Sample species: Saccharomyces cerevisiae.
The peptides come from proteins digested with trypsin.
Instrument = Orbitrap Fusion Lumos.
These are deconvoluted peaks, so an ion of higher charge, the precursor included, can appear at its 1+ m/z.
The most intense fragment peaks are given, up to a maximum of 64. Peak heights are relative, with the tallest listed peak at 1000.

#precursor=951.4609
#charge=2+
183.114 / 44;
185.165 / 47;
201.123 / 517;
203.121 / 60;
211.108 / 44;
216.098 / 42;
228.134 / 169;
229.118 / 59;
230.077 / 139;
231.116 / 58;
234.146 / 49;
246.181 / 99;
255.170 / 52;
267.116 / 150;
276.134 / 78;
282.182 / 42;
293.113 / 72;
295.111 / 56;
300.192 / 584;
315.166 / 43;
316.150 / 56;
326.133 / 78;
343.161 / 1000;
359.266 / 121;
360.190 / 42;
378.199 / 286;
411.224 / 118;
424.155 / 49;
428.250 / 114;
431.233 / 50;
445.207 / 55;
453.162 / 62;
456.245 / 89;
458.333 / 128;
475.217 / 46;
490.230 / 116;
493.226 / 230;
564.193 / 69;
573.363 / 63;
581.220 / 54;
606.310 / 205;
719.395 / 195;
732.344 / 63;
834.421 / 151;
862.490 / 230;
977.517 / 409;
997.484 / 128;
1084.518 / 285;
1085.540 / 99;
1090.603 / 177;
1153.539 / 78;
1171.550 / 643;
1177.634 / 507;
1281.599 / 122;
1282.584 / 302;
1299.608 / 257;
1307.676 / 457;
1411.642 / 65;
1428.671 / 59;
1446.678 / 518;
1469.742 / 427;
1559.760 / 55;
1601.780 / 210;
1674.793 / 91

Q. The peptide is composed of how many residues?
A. Residue count: 17.

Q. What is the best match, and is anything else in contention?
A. INDLFQSSYDILDGSSK
Confidence: 0.99
Alternative assignments: none

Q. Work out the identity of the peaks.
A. 201.123 int DL-CO, 211.108 b2-NH3, 216.098 int QS, 228.134 b2, 229.118 int DL, 230.077 int ND, 234.146 y2, 276.134 int FQ, 315.166 a3, 326.133 b3-NH3, 343.161 b3, 360.190 y4-H2O, 378.199 y4, 428.250 a4, 453.162 int SSYD, 456.245 b4, 475.217 y5-H2O, 490.230 int NDLF, 493.226 y5, 606.310 y6, 719.395 y7, 834.421 y8, 997.484 y9, 1084.518 y10, 1153.539 y11-H2O, 1171.550 y11, 1281.599 y12-H2O, 1282.584 y12-NH3, 1299.608 y12, 1428.671 y13-H2O, 1446.678 y13, 1559.760 y14, 1674.793 y15

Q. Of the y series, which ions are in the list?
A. y2, y4, y5, y6, y7, y8, y9, y10, y11, y12, y13, y14 and y15.

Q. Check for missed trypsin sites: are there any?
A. No site was missed.

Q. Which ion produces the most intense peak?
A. m/z 343.161, ion b3, the first 3 residues (IND), charge 1+.